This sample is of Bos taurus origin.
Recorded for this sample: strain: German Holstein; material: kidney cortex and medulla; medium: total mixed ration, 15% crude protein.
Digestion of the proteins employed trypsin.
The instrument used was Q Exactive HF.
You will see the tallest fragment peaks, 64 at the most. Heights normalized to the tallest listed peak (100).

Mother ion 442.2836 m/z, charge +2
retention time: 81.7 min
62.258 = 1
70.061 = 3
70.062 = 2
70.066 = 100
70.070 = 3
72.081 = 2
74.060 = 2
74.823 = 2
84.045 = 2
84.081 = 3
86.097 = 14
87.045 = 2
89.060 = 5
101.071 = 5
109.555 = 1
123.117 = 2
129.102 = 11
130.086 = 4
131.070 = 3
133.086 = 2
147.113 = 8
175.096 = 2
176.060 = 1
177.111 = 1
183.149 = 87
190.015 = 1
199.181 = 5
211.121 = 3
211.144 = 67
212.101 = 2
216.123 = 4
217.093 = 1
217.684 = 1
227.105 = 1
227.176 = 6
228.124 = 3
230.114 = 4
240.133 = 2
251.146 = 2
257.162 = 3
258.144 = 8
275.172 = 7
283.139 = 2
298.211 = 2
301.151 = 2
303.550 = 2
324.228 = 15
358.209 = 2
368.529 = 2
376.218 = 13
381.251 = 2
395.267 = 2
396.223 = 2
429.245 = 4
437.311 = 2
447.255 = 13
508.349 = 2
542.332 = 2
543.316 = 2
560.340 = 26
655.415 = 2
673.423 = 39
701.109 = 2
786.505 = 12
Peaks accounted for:
* 147.113 = y1 +K
* 275.172 = y2 +Q
* 376.218 = y3 +T
* 447.255 = y4 +A
* 560.340 = y5 +L
* 673.423 = y6 +I
* 786.505 = y7 +L
* 211.144 = b2 +PL
* 324.228 = b3 +I
* 437.311 = b4 +L
* 508.349 = b5 +A
* 129.102 = y1-H2O
* 130.086 = y1-NH3
* 257.162 = y2-H2O
* 258.144 = y2-NH3
* 358.209 = y3-H2O
* 429.245 = y4-H2O
* 542.332 = y5-H2O
* 543.316 = y5-NH3
* 655.415 = y6-H2O
* 183.149 = a2
* 199.181 = int LI-CO
* 212.101 = int TQ-H2O
* 227.176 = int LI
* 230.114 = int TQ
* 283.139 = int ATQ-H2O
* 298.211 = int ILA
* 301.151 = int ATQ
* 70.066 = Imm-P
* 74.060 = Imm-T
* 84.045 = Imm-Q-NH3
* 84.081 = Imm-K-NH3
* 86.097 = Imm-L/I
* 101.071 = Imm-Q
Rank 1: PLILATQK, firm
Modifications: none
Molecular formula: C41H74N10O11
Theoretical neutral mass: 882.5539 Da
Error: -1.4 ppm
Cleavages seen: 7 of 7
Taxon: Bos taurus
Observed mass: 882.553 Da
Cleavage: one end was not made by the enzyme
Residues whose order the peaks leave open: none